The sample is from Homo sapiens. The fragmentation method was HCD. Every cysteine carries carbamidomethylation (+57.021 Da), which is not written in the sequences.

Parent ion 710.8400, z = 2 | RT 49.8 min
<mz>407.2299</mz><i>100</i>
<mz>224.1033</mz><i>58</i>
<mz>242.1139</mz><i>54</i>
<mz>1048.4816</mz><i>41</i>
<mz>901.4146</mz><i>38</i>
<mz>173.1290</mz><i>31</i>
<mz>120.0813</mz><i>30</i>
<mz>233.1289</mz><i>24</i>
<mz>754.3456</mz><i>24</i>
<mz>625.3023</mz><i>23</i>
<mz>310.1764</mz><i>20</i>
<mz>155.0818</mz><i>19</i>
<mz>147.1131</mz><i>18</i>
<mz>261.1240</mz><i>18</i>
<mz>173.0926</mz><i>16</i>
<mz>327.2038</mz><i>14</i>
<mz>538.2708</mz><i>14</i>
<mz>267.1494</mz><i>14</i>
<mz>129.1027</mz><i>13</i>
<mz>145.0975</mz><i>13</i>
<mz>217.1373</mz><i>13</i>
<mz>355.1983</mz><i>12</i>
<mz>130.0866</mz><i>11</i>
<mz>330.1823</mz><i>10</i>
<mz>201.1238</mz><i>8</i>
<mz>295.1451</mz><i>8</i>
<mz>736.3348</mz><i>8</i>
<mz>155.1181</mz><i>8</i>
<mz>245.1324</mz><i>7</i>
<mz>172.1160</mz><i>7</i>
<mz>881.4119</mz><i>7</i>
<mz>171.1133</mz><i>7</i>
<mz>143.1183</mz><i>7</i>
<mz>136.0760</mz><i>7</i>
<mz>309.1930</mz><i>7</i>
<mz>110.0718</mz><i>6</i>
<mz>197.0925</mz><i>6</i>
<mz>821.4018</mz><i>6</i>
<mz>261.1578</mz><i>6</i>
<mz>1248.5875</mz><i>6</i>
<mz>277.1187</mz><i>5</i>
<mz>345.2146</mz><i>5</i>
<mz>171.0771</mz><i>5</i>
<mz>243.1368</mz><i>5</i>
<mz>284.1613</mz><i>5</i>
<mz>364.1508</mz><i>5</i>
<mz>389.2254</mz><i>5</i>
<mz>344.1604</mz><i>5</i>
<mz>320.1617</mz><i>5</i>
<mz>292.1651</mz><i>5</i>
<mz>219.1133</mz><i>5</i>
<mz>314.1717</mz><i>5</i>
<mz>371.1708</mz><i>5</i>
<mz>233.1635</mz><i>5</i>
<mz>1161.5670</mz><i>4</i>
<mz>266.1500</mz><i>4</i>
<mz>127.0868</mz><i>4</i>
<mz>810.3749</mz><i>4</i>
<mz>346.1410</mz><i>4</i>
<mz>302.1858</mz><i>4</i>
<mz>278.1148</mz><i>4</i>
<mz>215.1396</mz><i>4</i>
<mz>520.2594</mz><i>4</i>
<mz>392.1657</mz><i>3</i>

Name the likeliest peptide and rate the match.
ATSIFFESMPYK
Chance of being right: 90%

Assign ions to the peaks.
| m/z | ion |
|---|---|
| 147.1131 | y1+ |
| 310.1764 | y2+ |
| 407.2299 | y3+ |
| 538.2708 | y4+ |
| 625.3023 | y5+ |
| 754.3456 | y6+ |
| 901.4146 | y7+ |
| 1048.4816 | y8+ |
| 1161.5670 | y9+ |
| 173.0926 | b2+ |
| 129.1027 | y1-H2O+ |
| 130.0866 | y1-NH3+ |
| 292.1651 | y2-H2O+ |
| 520.2594 | y4-H2O+ |
| 736.3348 | y6-H2O+ |
| 155.0818 | b2-H2O+ |
| 242.1139 | b3-H2O+ |
| 355.1983 | b4-H2O+ |
| 145.0975 | a2+ |
| 173.1290 | int. SI-CO |
| 201.1238 | int. SI |
| 233.1289 | int. PY-CO |
| 233.1635 | int. IF-CO |
| 261.1240 | int. PY |
| 261.1578 | int. IF |
| 267.1494 | int. FF-CO |
| 277.1187 | int. FE |
| 295.1451 | int. FF |
| 346.1410 | int. FES-H2O |
| 364.1508 | int. FES |
| 392.1657 | int. MPY |
| 120.0813 | imm. F |
| 136.0760 | imm. Y |

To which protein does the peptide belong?
Serine hydroxymethyltransferase, cytosolic (SHMT1, P34896), residues 162 to 173 (other genes whose proteins hold it: 1).